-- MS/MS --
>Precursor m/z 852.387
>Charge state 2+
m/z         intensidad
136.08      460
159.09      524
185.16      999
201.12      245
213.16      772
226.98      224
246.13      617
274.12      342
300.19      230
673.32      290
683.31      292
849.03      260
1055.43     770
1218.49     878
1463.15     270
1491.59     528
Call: DYYAAVSFSNAPENR
Posterior probability: 60%
Competing matches: none
Neutral mass: 1702.759 Da
Assignments: immonium Y (136.08) | b6 (683.31)

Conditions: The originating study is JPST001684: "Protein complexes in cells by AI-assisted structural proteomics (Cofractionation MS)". organism=Bacillus subtilis subsp. subtilis str. 168. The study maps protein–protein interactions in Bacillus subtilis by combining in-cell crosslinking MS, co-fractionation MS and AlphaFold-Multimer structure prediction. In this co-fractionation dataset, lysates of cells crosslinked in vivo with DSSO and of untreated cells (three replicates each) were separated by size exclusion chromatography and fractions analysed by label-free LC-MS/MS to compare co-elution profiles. Proteolysis was carried out with trypsin. What were the spectra measured on? Q Exactive.